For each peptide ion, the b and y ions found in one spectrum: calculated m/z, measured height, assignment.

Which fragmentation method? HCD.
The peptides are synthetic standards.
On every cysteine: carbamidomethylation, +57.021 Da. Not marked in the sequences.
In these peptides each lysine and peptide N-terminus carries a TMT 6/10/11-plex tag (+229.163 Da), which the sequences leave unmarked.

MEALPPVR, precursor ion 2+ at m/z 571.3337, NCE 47
175.119 ... 699 "y1"
274.187 ... 20 "y2"
361.211 ... 210 "b1"
371.240 ... 80 "y3"
468.293 ... 410 "y4"
490.253 ... 729 "b2"
561.290 ... 999 "b3"
581.377 ... 50 "y5"
652.414 ... 140 "y6"
674.374 ... 539 "b4"
771.427 ... 10 "b5"
781.457 ... 70 "y7"

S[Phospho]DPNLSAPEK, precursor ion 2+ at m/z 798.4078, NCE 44
376.276 ... 839 "y1"
397.169 ... 140 "b1"
505.318 ... 170 "y2"
512.195 ... 150 "b2"
602.371 ... 999 "y3"
673.408 ... 230 "y4"
760.440 ... 110 "y5"
873.524 ... 40 "y6"
1084.620 ... 60 "y8"

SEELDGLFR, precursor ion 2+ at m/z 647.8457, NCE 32
175.119 ... 240 "y1"
317.202 ... 50 "b1"
322.187 ... 30 "y2"
435.271 ... 10 "y3"
446.245 ... 90 "b2"
492.293 ... 999 "y4"
575.287 ... 240 "b3"
607.320 ... 170 "y5"
688.371 ... 190 "b4"
720.404 ... 90 "y6"
803.398 ... 829 "b5"
849.446 ... 70 "y7"
860.420 ... 250 "b6"
973.504 ... 200 "b7"
978.489 ... 40 "y8"
1120.572 ... 100 "b8"

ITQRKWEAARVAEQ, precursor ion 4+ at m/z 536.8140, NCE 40
147.076 ... 999 "y1"
276.119 ... 80 "y2"
343.254 ... 440 "b1"
362.578 ... 80 "b5(3+)"
364.734 ... 280 "b4(2+)"
424.604 ... 40 "b6(3+)"
444.302 ... 320 "b2"
467.619 ... 400 "b7(3+)"
491.298 ... 320 "b8(3+)"
514.977 ... 360 "b9(3+)"
524.965 ... 80 "y11(3+)"
567.010 ... 80 "b10(3+)"
572.361 ... 200 "b3"
601.334 ... 160 "y13(3+)"
602.326 ... 80 "y5"
666.727 ... 120 "b13(3+)"
673.363 ... 240 "y6"
700.924 ... 80 "b7(2+)"
708.893 ... 160 "y10(2+)"
744.400 ... 480 "y7"
771.961 ... 120 "b9(2+)"
873.442 ... 200 "y8"
1059.522 ... 160 "y9"

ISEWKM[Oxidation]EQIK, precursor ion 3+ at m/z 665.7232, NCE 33
343.254 ... 999 "b1"
376.276 ... 999 "y1"
551.837 ... 666 "b5(2+)"
559.329 ... 333 "b3"
617.418 ... 333 "y3"

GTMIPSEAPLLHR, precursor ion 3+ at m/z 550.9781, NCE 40
175.119 ... 220 "y1"
287.192 ... 50 "b1"
312.178 ... 80 "y2"
318.203 ... 60 "y5(2+)"
388.239 ... 470 "b2"
425.262 ... 120 "y3"
519.280 ... 999 "b3"
538.346 ... 110 "y4"
632.364 ... 480 "b4"
635.399 ... 410 "y5"
706.436 ... 170 "y6"
816.449 ... 30 "b6"
835.478 ... 90 "y7"
922.510 ... 160 "y8"
945.491 ... 30 "b7"
1019.563 ... 120 "y9"

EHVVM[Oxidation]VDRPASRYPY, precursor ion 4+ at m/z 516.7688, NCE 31
182.081 ... 10 "y1"
248.639 ... 260 "b2(2+)"
279.134 ... 70 "y2"
298.174 ... 270 "b3(2+)"
347.708 ... 110 "b4(2+)"
359.213 ... 120 "b1"
404.552 ... 30 "b8(3+)"
421.226 ... 50 "b5(2+)"
427.214 ... 20 "y7(2+)"
442.197 ... 10 "y3"
490.578 ... 60 "y12(3+)"
496.272 ... 999 "b2"
505.264 ... 130 "y8(2+)"
523.601 ... 20 "y13(3+)"
541.626 ... 10 "b12(3+)"
562.778 ... 60 "y9(2+)"
569.287 ... 10 "y14(3+)"
595.340 ... 210 "b3"
612.312 ... 210 "y10(2+)"
685.330 ... 10 "y5"
685.830 ... 460 "y11(2+)"
690.369 ... 10 "b10(2+)"
694.409 ... 10 "b4"
735.364 ... 290 "y12(2+)"
784.898 ... 30 "y13(2+)"
853.420 ... 50 "y7"

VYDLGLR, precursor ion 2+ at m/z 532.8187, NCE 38
175.119 ... 490 "y1"
288.203 ... 20 "y2"
329.239 ... 210 "b1"
345.224 ... 40 "y3"
458.309 ... 999 "y4"
492.302 ... 80 "b2"
573.336 ... 30 "y5"
607.329 ... 759 "b3"
720.413 ... 80 "b4"
736.399 ... 90 "y6"
777.434 ... 290 "b5"
890.518 ... 60 "b6"

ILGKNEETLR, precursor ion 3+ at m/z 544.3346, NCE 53
175.119 ... 999 "y1"
288.203 ... 130 "y2"
324.172 ... 10 "y5(2+)"
343.254 ... 519 "b1"
389.251 ... 160 "y3"
435.812 ... 130 "b4(2+)"
456.338 ... 150 "b2"
492.834 ... 130 "b5(2+)"
513.360 ... 90 "b3"
518.293 ... 90 "y4"
557.355 ... 50 "b6(2+)"
621.877 ... 10 "b7(2+)"
647.336 ... 20 "y5"
761.379 ... 30 "y6"

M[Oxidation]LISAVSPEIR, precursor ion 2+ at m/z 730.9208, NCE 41
175.119 ... 849 "y1"
288.203 ... 999 "y2"
377.206 ... 190 "b1"
490.290 ... 70 "b2"
514.298 ... 230 "y4"
601.330 ... 140 "y5"
603.374 ... 50 "b3"
690.406 ... 70 "b4"
700.399 ... 60 "y6"
761.443 ... 90 "b5"
771.436 ... 180 "y7"
858.468 ... 350 "y8"
971.552 ... 260 "y9"
1084.636 ... 270 "y10"

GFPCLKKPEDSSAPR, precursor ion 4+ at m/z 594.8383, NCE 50
172.108 ... 10 "y3(2+)"
175.119 ... 440 "y1"
272.172 ... 280 "y2"
287.192 ... 689 "b1"
343.209 ... 80 "y3"
430.241 ... 100 "y4"
434.260 ... 709 "b2"
506.986 ... 10 "b7(3+)"
517.273 ... 999 "y5"
531.313 ... 40 "b3"
581.346 ... 60 "b6(2+)"
582.351 ... 10 "b9(3+)"
608.330 ... 20 "y9(2+)"
620.693 ... 60 "b10(3+)"
632.300 ... 180 "y6"
691.344 ... 220 "b4"
761.342 ... 50 "y7"
804.428 ... 100 "b5"
858.395 ... 450 "y8"
1215.653 ... 30 "y9"

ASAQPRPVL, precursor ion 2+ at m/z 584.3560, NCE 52
132.102 ... 60 "y1"
231.170 ... 190 "y2"
301.207 ... 450 "b1"
328.223 ... 370 "y3"
388.239 ... 849 "b2"
420.748 ... 50 "b6(2+)"
459.276 ... 999 "b3"
484.324 ... 30 "y4"
581.377 ... 130 "y5"
587.335 ... 709 "b4"
684.388 ... 60 "b5"
780.473 ... 20 "y7"
867.505 ... 40 "y8"

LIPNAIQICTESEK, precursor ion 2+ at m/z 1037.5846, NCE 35
343.254 ... 749 "b1"
376.276 ... 220 "y1"
456.338 ... 999 "b2"
505.318 ... 50 "y2"
592.350 ... 160 "y3"
667.434 ... 60 "b4"
721.393 ... 50 "y4"
738.471 ... 100 "b5"
809.919 ... 70 "y12(2+)"
822.441 ... 80 "y5"
851.555 ... 80 "b6"
866.461 ... 40 "y13(2+)"
979.614 ... 90 "b7"
982.471 ... 200 "y6"
1092.698 ... 60 "b8"
1095.555 ... 120 "y7"
1223.614 ... 150 "y8"
1252.729 ... 20 "b9"
1336.698 ... 60 "y9"
1407.735 ... 40 "y10"
1521.778 ... 10 "y11"
1618.831 ... 360 "y12"
1698.893 ... 20 "b13"
1731.915 ... 20 "y13"

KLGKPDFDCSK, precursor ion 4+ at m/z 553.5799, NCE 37
294.218 ... 80 "b1(2+)"
312.173 ... 10 "y3(2+)"
350.760 ... 30 "b2(2+)"
372.269 ... 50 "b4(3+)"
376.276 ... 120 "y1"
379.270 ... 10 "b3(2+)"
442.962 ... 999 "b6(3+)"
463.308 ... 90 "y2"
491.985 ... 40 "b7(3+)"
530.327 ... 649 "b8(3+)"
557.899 ... 50 "b4(2+)"
583.671 ... 20 "b9(3+)"
612.681 ... 10 "b10(3+)"
623.338 ... 360 "y3"
663.939 ... 60 "b6(2+)"
727.889 ... 20 "y8(2+)"
738.365 ... 80 "y4"
756.400 ... 50 "y9(2+)"
794.987 ... 50 "b8(2+)"
812.942 ... 50 "y10(2+)"
885.434 ... 300 "y5"
1000.461 ... 20 "y6"
1097.513 ... 90 "y7"